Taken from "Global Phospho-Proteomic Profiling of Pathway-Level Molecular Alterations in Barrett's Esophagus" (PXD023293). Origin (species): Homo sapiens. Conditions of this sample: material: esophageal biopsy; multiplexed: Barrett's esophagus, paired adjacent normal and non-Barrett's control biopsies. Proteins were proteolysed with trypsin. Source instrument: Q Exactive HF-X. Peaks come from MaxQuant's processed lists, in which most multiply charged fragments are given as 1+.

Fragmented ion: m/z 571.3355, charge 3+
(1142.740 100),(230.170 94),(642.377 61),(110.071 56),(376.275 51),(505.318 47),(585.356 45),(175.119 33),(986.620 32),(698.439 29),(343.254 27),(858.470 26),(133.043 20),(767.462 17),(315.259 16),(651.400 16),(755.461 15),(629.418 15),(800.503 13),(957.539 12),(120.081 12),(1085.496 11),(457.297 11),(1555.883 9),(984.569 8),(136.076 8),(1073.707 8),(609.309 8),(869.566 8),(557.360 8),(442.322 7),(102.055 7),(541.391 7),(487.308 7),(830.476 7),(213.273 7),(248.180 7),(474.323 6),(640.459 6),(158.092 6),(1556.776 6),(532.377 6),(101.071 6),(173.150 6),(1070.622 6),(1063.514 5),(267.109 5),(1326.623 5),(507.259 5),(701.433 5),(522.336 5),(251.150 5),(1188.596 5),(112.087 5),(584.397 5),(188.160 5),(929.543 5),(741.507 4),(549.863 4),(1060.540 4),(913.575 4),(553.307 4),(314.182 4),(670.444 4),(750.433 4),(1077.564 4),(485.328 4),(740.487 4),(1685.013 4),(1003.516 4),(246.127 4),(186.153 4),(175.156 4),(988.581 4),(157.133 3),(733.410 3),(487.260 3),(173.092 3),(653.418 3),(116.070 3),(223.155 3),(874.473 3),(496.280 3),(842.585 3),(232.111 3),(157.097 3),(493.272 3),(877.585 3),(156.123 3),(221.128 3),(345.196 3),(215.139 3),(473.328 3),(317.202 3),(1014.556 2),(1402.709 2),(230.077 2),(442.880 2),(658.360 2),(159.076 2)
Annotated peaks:
m/z 376.275: y1 +K[TMT6plex]
m/z 505.318: y2 +E
m/z 642.377: y3 +H
m/z 755.461: y4 +L
m/z 1014.556: y6 +C[Carbamidomethyl]V
m/z 343.254: b1 +[TMT6plex]-L
m/z 457.297: b2 +N
m/z 585.356: b3 +Q
m/z 698.439: b4 +L
m/z 858.470: b5 +C[Carbamidomethyl]
m/z 957.539: b6 +V
m/z 1070.622: b7 +L
m/z 487.308: y2-H2O
m/z 315.259: a1
m/z 557.360: a3
m/z 670.444: a4
m/z 830.476: a5
m/z 929.543: a6
m/z 101.071: Imm-Q
m/z 102.055: Imm-E
m/z 110.071: Imm-H
m/z 133.043: Imm-C(cam)
m/z 230.170: intact tag
Best match: [TMT6plex]-LNQLC[Carbamidomethyl]VLHEK[TMT6plex] (prob. 99%)
Modified residues: a TMT 6/10/11-plex tag on the N-terminus, carbamidomethylation on C5 and a TMT 6/10/11-plex tag on K10; Elemental formula: C70[13C]8H132N18[15N]2O20S; Calculated monoisotopic mass: 1710.9857 Da; Protein match: Albumin (ALB, P02768); Residues: 481-490; Taxon: Homo sapiens; Precursor neutral mass: 1710.985 Da; Cleavage: one end was not made by the enzyme; Residues the ladder does not order: none